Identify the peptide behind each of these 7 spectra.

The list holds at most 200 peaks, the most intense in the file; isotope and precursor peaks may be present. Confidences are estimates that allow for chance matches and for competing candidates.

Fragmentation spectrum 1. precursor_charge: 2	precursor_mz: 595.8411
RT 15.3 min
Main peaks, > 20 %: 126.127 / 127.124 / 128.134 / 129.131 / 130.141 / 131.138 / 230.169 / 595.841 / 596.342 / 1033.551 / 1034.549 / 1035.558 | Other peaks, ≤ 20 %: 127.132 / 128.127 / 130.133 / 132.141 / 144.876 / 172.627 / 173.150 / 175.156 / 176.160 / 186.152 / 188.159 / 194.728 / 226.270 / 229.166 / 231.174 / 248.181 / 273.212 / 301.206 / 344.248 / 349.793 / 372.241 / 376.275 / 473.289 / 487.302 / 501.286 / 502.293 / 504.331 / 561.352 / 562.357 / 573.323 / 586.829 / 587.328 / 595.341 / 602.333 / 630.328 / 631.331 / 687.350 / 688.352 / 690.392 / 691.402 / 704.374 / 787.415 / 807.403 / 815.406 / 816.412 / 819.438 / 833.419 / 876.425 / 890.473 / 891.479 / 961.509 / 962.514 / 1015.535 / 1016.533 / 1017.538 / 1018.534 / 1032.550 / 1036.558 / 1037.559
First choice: (+229.16)-AAEEGQK(+229.16)
Confidence: 99%
Other contenders: none
Assigned peaks: 126.127 (reporter), 127.124 (reporter), 127.132 (reporter), 128.127 (reporter), 128.134 (reporter), 129.131 (reporter), 130.133 (reporter), 130.141 (reporter), 131.138 (reporter), 132.141 (reporter M+1), 230.169 (cleaved tag), 231.174 (cleaved tag M+1), 273.212 (a1), 301.206 (b1), 344.248 (a2), 372.241 (b2), 376.275 (y1), 473.289 (a3), 487.302 (y2-NH3), 501.286 (b3), 502.293 (b3 M+1), 504.331 (y2), 561.352 (y3), 562.357 (y3 M+1), 586.829 (p-H2O 2+), 587.328 (p-NH3 2+), 595.841 (p 2+), 596.342 (p 2+ M+1), 602.333 (a4), 630.328 (b4), 631.331 (b4 M+1), 687.350 (b5), 688.352 (b5 M+1), 690.392 (y4), 691.402 (y4 M+1), 787.415 (a6), 815.406 (b6), 816.412 (b6 M+1), 819.438 (y5), 890.473 (y6), 891.479 (y6 M+1)

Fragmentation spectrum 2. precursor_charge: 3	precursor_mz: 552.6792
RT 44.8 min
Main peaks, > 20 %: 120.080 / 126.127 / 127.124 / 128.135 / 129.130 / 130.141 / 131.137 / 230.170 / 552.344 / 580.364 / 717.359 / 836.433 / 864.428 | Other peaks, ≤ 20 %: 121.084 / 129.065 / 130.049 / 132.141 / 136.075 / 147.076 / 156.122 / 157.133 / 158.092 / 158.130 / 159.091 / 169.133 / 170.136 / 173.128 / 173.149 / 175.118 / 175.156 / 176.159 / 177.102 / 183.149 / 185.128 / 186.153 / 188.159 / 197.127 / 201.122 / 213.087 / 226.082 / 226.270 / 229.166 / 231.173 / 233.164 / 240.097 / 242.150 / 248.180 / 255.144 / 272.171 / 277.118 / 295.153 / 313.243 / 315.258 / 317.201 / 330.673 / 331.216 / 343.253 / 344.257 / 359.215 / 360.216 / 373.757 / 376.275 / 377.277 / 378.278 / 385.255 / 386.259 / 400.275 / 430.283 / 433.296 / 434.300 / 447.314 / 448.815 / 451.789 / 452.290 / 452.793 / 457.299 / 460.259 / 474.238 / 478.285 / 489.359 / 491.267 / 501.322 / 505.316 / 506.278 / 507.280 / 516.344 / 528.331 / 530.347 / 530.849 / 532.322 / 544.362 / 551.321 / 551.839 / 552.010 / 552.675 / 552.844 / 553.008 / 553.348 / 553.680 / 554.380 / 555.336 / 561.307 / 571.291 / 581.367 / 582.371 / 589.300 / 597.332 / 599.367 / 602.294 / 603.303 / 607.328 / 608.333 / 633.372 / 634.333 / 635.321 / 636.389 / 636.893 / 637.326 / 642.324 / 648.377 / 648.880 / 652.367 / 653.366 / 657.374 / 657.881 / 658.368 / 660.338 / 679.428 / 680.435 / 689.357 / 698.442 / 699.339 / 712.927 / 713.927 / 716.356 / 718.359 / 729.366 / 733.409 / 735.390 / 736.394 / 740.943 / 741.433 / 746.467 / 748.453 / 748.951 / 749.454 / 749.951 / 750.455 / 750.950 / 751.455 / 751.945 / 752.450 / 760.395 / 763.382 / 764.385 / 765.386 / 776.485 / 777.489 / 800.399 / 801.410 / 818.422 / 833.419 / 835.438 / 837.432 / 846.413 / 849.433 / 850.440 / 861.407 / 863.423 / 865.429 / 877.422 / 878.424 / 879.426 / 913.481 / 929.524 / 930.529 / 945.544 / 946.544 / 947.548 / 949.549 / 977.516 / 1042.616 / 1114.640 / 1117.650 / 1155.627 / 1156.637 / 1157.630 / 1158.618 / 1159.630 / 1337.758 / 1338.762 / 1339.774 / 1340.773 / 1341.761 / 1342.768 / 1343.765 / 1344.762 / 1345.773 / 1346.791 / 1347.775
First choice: (+229.16)-LPVK(+229.16)YPDLPR
Confidence: 90%
Other contenders: none
Assigned peaks: 126.127 (reporter), 127.124 (reporter), 128.135 (reporter), 129.130 (reporter), 130.141 (reporter), 131.137 (reporter), 132.141 (reporter M+1), 136.075 (imm Y), 158.092 (y1-NH3), 175.118 (y1), 230.170 (cleaved tag), 231.173 (cleaved tag M+1), 255.144 (y2-NH3), 272.171 (y2), 315.258 (a1), 343.253 (b1), 344.257 (b1 M+1), 385.255 (y3), 386.259 (y3 M+1), 448.815 (b4 2+), 530.347 (b5 2+), 530.849 (b5 2+ M+1), 552.675 (p 3+), 553.008 (p 3+ M+1), 597.332 (y5), 636.389 (b7 2+), 636.893 (b7 2+ M+1), 648.377 (y9-H2O 2+), 648.880 (y9-NH3 2+), 760.395 (y6), 1117.650 (y7)

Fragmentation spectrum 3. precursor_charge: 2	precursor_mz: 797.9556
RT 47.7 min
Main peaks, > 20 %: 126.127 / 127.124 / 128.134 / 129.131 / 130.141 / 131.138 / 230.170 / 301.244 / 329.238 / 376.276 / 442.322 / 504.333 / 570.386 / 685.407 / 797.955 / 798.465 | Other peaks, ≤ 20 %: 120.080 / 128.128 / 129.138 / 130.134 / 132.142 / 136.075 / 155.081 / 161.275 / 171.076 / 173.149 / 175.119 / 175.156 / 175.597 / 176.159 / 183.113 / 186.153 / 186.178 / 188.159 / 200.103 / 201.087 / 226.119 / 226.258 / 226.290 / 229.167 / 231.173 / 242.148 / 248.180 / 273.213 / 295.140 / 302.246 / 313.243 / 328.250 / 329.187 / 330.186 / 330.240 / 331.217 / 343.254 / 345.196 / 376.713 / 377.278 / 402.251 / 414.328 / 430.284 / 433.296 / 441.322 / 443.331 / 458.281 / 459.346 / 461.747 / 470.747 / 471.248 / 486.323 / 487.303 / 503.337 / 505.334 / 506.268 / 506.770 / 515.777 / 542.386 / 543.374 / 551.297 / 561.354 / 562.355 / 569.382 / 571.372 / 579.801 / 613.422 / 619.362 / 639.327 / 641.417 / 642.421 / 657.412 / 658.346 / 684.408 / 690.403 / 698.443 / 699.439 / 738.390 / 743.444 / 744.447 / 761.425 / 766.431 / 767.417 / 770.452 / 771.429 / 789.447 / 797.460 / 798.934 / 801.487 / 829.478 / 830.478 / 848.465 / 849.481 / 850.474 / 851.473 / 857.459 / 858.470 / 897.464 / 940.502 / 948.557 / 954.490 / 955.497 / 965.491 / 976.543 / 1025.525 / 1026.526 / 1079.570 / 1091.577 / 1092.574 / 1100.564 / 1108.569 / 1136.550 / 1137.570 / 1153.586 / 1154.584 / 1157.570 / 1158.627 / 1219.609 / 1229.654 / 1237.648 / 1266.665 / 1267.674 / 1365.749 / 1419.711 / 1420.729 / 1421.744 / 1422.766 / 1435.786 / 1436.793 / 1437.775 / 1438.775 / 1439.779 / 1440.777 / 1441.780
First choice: (+229.16)-VIQAGMFDQK(+229.16)
Confidence: 99%
Other contenders: none
Assigned peaks: 120.080 (imm F), 126.127 (reporter), 127.124 (reporter), 128.128 (reporter), 128.134 (reporter), 129.131 (reporter), 129.138 (reporter), 130.134 (reporter), 130.141 (reporter), 131.138 (reporter), 132.142 (reporter M+1), 200.103 (internal QA), 230.170 (cleaved tag), 231.173 (cleaved tag M+1), 242.148 (internal IQ), 301.244 (a1), 302.246 (a1 M+1), 329.238 (b1), 330.240 (b1 M+1), 376.276 (y1), 377.278 (y1 M+1), 414.328 (a2), 442.322 (b2), 486.323 (y2-H2O), 487.303 (y2-NH3), 504.333 (y2), 505.334 (y2 M+1), 542.386 (a3), 570.386 (b3), 613.422 (a4), 619.362 (y3), 641.417 (b4), 642.421 (b4 M+1), 698.443 (b5), 766.431 (y4), 789.447 (p-NH3 2+), 797.955 (p 2+), 801.487 (a6), 829.478 (b6), 830.478 (b6 M+1), 897.464 (y5), 948.557 (a7), 954.490 (y6), 955.497 (y6 M+1), 976.543 (b7), 1025.525 (y7), 1026.526 (y7 M+1), 1091.577 (b8), 1092.574 (b8 M+1), 1136.550 (y8-NH3), 1153.586 (y8), 1154.584 (y8 M+1), 1266.665 (y9), 1267.674 (y9 M+1)

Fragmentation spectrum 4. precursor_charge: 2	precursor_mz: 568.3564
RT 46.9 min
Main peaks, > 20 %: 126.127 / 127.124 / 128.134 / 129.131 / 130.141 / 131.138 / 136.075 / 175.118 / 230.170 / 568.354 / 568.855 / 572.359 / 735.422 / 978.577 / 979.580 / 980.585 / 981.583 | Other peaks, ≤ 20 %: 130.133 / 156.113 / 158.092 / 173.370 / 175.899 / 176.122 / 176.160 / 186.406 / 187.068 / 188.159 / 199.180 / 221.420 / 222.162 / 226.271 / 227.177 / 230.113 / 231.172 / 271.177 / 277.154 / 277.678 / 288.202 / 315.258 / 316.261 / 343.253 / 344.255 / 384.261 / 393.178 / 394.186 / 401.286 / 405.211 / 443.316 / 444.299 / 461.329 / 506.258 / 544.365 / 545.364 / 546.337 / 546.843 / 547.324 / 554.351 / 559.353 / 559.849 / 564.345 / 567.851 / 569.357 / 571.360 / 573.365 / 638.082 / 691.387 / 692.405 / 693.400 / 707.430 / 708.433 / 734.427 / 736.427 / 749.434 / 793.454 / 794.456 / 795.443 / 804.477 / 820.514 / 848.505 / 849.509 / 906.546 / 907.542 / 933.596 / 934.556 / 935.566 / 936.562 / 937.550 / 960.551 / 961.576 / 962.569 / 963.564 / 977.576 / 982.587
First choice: (+229.16)-ITQYLIR
Confidence: 99%
Other contenders: none
Assigned peaks: 126.127 (reporter), 127.124 (reporter), 128.134 (reporter), 129.131 (reporter), 130.133 (reporter), 130.141 (reporter), 131.138 (reporter), 136.075 (imm Y), 158.092 (y1-NH3), 175.118 (y1), 176.122 (y1 M+1), 199.180 (internal LI-CO), 227.177 (internal LI), 230.113 (internal TQ), 230.170 (cleaved tag), 231.172 (cleaved tag M+1), 271.177 (y2-NH3), 277.154 (internal YL), 288.202 (y2), 315.258 (a1), 316.261 (a1 M+1), 343.253 (b1), 344.255 (b1 M+1), 384.261 (y3-NH3), 393.178 (internal TQY), 401.286 (y3), 405.211 (internal QYL), 444.299 (b2), 506.258 (internal TQYL), 544.365 (a3), 545.364 (a3 M+1), 546.337 (y4-H2O), 547.324 (y4-NH3), 554.351 (b3-H2O), 559.353 (p-H2O 2+), 564.345 (y4), 568.354 (p 2+), 568.855 (p 2+ M+1), 569.357 (p 2+ M+2), 572.359 (b3), 573.365 (b3 M+1), 692.405 (y5), 707.430 (a4), 708.433 (a4 M+1), 735.422 (b4), 736.427 (b4 M+1), 793.454 (y6), 794.456 (y6 M+1), 820.514 (a5), 848.505 (b5), 849.509 (b5 M+1)

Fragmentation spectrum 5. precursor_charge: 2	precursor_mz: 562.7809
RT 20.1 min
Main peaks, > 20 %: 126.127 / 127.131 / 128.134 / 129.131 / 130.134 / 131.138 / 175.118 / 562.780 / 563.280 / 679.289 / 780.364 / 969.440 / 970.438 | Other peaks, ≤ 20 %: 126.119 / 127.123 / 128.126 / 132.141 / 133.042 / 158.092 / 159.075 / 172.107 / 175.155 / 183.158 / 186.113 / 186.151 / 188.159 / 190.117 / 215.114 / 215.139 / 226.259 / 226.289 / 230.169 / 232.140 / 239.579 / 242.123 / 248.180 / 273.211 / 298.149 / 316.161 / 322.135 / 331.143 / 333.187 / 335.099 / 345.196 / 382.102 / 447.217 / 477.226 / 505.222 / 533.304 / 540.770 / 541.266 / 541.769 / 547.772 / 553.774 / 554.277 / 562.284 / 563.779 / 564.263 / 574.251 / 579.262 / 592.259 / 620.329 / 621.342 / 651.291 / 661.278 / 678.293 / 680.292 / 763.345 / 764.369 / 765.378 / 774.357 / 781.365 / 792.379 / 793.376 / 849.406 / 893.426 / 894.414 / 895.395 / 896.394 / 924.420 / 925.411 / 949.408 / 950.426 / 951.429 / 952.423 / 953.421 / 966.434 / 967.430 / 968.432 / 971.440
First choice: (+229.16)-DC(+57.02)SSLTGR
Confidence: 99%
Other contenders: none
Assigned peaks: 126.119 (reporter), 126.127 (reporter), 127.123 (reporter), 127.131 (reporter), 128.126 (reporter), 128.134 (reporter), 129.131 (reporter), 130.134 (reporter), 131.138 (reporter), 132.141 (reporter M+1), 133.042 (imm C(cam)), 158.092 (y1-NH3), 159.075 (internal TG), 175.118 (y1), 215.114 (y2-NH3), 215.139 (internal LT), 230.169 (cleaved tag), 232.140 (y2), 316.161 (y3-NH3), 333.187 (y3), 335.099 (internal C(+57.02)SS), 345.196 (b1), 477.226 (a2), 505.222 (b2), 533.304 (y5), 553.774 (p-H2O 2+), 554.277 (p-H2O 2+ M+1), 562.780 (p 2+), 563.280 (p 2+ M+1), 563.779 (p 2+ M+2), 574.251 (b3-H2O), 592.259 (b3), 620.329 (y6), 651.291 (a4), 661.278 (b4-H2O), 679.289 (b4), 680.292 (b4 M+1), 763.345 (y7-NH3), 774.357 (b5-H2O), 780.364 (y7), 781.365 (y7 M+1), 792.379 (b5), 793.376 (b5 M+1), 893.426 (b6)

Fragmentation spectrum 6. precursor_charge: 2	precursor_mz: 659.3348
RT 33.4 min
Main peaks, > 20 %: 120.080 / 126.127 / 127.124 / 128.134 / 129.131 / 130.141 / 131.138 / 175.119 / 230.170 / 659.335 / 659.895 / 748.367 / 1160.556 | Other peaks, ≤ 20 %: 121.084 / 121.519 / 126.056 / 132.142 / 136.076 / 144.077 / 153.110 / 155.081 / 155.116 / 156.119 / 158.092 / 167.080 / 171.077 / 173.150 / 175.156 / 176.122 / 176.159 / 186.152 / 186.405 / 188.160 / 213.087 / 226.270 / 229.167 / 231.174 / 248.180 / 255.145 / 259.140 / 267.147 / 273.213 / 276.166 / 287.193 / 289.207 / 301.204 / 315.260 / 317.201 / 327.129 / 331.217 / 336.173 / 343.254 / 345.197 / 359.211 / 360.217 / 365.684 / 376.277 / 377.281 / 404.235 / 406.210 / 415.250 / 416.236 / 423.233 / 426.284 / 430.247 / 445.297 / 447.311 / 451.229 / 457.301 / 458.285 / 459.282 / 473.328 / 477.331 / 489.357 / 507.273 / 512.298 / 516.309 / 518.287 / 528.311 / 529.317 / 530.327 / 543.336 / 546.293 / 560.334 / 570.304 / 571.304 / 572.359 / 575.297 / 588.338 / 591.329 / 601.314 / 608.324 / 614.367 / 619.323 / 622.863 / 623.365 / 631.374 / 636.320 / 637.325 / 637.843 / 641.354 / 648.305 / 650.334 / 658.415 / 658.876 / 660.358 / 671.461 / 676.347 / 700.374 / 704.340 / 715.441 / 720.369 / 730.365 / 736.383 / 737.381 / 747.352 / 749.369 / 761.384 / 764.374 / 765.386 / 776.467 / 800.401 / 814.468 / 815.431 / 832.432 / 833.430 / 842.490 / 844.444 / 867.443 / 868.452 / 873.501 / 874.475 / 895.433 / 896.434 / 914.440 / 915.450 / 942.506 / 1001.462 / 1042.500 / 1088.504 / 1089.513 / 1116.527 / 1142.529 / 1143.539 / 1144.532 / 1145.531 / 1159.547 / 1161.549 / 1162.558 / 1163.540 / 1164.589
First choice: (+229.16)-SSGGTEFFTR
Confidence: 99%
Other contenders: none
Assigned peaks: 120.080 (imm F), 121.084 (imm F M+1), 126.127 (reporter), 127.124 (reporter), 128.134 (reporter), 129.131 (reporter), 130.141 (reporter), 131.138 (reporter), 132.142 (reporter M+1), 158.092 (y1-NH3), 175.119 (y1), 176.122 (y1 M+1), 230.170 (cleaved tag), 231.174 (cleaved tag M+1), 259.140 (y2-NH3), 276.166 (y2), 289.207 (a1), 317.201 (b1), 404.235 (b2), 406.210 (y3-NH3), 423.233 (y3), 570.304 (y4), 571.304 (y4 M+1), 591.329 (a5), 601.314 (b5-H2O), 619.323 (b5), 650.334 (p-H2O 2+), 659.335 (p 2+), 720.369 (a6), 730.365 (b6-H2O), 748.367 (b6), 749.369 (b6 M+1), 800.401 (y6), 867.443 (a7), 868.452 (a7 M+1), 895.433 (b7), 896.434 (b7 M+1), 914.440 (y8), 915.450 (y8 M+1), 1001.462 (y9), 1042.500 (b8), 1143.539 (b9)

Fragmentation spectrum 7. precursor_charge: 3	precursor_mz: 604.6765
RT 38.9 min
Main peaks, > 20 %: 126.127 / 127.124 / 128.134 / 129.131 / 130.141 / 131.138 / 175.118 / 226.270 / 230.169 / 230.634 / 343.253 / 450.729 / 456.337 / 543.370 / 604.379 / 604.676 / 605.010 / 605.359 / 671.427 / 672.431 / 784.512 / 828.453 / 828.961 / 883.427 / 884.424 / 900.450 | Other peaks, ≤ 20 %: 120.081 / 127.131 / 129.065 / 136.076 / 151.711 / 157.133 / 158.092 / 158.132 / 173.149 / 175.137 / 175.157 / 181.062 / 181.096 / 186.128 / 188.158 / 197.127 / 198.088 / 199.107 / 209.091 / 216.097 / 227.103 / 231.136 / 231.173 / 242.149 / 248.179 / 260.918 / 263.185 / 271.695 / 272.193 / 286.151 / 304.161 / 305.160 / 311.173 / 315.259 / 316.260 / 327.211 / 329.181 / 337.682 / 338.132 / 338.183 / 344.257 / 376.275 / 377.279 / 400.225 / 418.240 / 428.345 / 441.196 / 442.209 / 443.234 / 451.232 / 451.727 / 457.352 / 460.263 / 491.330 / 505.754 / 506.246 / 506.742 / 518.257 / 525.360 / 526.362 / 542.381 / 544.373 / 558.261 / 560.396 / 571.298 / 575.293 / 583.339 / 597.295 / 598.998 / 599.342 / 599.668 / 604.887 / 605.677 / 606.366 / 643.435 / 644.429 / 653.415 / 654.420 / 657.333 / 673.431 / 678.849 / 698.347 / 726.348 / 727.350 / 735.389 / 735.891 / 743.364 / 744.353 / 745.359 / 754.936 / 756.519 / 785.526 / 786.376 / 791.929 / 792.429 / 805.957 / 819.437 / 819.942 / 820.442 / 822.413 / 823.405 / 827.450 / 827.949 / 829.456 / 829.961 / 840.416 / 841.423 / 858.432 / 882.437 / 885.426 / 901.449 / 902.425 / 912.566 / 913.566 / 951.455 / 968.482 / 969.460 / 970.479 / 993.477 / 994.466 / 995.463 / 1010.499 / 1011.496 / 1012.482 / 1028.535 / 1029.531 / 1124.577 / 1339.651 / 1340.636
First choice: (+229.16)-LISQIQPEVDRER
Confidence: 99%
Other contenders: none
Assigned peaks: 126.127 (reporter), 127.124 (reporter), 127.131 (reporter), 128.134 (reporter), 129.131 (reporter), 130.141 (reporter), 131.138 (reporter), 158.092 (y1-NH3), 175.118 (y1), 198.088 (internal SQ-H2O), 199.107 (internal PE-CO), 209.091 (internal PE-H2O), 216.097 (internal SQ), 227.103 (internal PE), 230.169 (cleaved tag), 230.634 (y3 2+), 231.136 (y3 2+ M+1), 231.173 (cleaved tag M+1), 242.149 (internal QI), 286.151 (y2-H2O), 304.161 (y2), 311.173 (internal ISQ-H2O), 315.259 (a1), 316.260 (a1 M+1), 329.181 (internal ISQ), 337.682 (y5 2+), 338.183 (y5 2+ M+1), 343.253 (b1), 344.257 (b1 M+1), 428.345 (a2), 441.196 (internal PEVD), 443.234 (y3-NH3), 450.729 (y7 2+), 451.232 (y7 2+ M+1), 456.337 (b2), 460.263 (y3), 505.754 (y8-H2O 2+), 506.246 (y8-NH3 2+), 525.360 (b3-H2O), 526.362 (b3-H2O M+1), 543.370 (b3), 544.373 (b3 M+1), 558.261 (y4-NH3), 571.298 (y9 2+), 575.293 (y4), 597.295 (internal PEVDR), 598.998 (p-NH3 3+), 604.676 (p 3+), 605.010 (p 3+ M+1), 643.435 (a4), 653.415 (b4-H2O), 654.420 (b4-H2O M+1), 657.333 (y5-NH3), 671.427 (b4), 672.431 (b4 M+1), 673.431 (b4 M+2), 678.849 (y11 2+), 735.389 (y12 2+), 735.891 (y12 2+ M+1), 754.936 (b11 2+), 756.519 (a5), 784.512 (b5), 786.376 (y6-NH3), 882.437 (y7-H2O), 883.427 (y7-NH3), 884.424 (y7-NH3 M+1), 885.426 (y7-NH3 M+2), 900.450 (y7), 901.449 (y7 M+1), 912.566 (b6), 913.566 (b6 M+1), 1010.499 (y8-H2O), 1124.577 (y9-NH3), 1339.651 (y11-NH3)

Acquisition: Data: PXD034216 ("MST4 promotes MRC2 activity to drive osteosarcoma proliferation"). Origin (species): Homo sapiens. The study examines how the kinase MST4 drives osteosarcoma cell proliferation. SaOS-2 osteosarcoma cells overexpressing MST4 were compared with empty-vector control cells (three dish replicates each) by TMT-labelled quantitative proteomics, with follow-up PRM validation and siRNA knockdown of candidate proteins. enzyme=trypsin. Instrument used: Orbitrap Fusion. Fragmentation used: HCD.